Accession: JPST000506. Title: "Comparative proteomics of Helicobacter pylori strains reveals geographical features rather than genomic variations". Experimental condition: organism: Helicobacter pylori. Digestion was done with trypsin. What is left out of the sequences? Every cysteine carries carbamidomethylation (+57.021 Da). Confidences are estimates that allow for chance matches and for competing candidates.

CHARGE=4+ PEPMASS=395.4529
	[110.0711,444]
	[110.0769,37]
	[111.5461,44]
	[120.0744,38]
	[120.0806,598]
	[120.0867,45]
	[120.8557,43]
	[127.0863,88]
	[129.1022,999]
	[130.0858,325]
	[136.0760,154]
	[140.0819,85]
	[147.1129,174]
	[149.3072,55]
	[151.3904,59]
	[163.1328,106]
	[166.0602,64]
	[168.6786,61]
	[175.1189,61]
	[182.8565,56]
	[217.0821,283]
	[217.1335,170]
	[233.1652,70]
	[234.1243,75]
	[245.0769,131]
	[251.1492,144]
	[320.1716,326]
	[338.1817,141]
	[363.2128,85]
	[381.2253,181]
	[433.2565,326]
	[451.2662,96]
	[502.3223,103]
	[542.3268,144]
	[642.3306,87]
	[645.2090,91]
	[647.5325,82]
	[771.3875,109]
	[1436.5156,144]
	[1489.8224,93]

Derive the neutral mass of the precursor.
It is 1577.782 Da, since (m/z − 1.00728) × 4 gives that value.

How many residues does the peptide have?
Length: 13 residues.

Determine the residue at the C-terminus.
K (lysine).

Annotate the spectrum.
147.11 = y1 | 381.23 = y3 | 642.33 = y5 | 771.39 = y6 | 251.15 = b2 | 338.18 = b3 | 451.27 = b4 | 129.10 = y1-H2O | 130.09 = y1-NH3 | 363.21 = y3-H2O | 320.17 = b3-H2O | 433.26 = b4-H2O | 217.13 = b4-H2O 2+ | 217.08 = internal-DE-CO | 245.08 = internal-DE | 110.07 = immonium H | 120.08 = immonium F

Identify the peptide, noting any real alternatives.
IHSILDEEFNPHK - secure

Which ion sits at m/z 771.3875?
The peak at m/z 771.3875 is the ion y6, which here means the last 6 residues (EFNPHK), charge 1+.